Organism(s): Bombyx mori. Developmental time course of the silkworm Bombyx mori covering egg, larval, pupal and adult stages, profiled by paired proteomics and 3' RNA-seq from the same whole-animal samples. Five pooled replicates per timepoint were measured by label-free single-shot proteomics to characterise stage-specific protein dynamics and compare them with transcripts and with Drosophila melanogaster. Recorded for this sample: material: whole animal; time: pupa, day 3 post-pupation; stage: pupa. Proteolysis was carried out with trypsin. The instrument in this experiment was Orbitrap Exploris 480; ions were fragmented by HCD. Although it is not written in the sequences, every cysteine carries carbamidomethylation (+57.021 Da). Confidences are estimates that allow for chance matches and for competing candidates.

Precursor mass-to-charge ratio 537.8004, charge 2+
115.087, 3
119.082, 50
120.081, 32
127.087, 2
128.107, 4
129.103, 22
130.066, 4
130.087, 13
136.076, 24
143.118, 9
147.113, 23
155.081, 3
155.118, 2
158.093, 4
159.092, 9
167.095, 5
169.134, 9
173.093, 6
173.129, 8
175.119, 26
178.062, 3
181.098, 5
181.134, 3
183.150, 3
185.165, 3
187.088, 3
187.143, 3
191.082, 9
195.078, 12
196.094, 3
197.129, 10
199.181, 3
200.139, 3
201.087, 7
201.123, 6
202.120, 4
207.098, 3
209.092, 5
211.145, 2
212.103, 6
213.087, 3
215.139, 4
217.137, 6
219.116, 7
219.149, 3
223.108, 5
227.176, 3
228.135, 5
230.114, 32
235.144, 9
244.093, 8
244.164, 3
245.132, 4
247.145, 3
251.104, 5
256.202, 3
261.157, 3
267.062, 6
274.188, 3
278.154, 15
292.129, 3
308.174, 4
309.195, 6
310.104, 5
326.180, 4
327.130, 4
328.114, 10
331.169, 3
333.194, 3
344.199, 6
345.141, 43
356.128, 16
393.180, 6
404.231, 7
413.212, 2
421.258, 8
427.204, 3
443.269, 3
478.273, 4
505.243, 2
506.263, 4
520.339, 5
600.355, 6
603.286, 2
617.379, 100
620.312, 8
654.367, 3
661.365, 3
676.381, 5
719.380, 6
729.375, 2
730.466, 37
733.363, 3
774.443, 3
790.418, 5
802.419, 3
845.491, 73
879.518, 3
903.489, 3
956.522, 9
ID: TQDLPVFVR (very high)
Modifications: none
Elemental formula: C49H79N13O14
Precursor error: -0.6 ppm
Cleavages seen: 6 of 8
Precursor neutral mass: 1073.586 Da
Residues the ladder does not order: T1-Q2, P5-V6
What each peak is: 120.081 [imm F] | 158.093 [y1-NH3] | 169.134 [internal PV-CO] | 175.119 [y1] | 183.150 [internal LP-CO] | 197.129 [internal PV] | 202.120 [a2] | 211.145 [internal LP] | 212.103 [b2-H2O] | 213.087 [b2-NH3] | 219.149 [internal VF-CO] | 230.114 [b2] | 244.093 [internal QD] | 247.145 [internal VF] | 274.188 [y2] | 309.195 [y5++] | 327.130 [b3-H2O] | 328.114 [b3-NH3] | 344.199 [internal PVF] | 345.141 [b3] | 404.231 [y3-NH3] | 421.258 [y3] | 443.269 [internal PVFV] | 478.273 [y8-H2O++] | 600.355 [y5-NH3] | 617.379 [y5] | 730.466 [y6] | 845.491 [y7] | 956.522 [y8-NH3]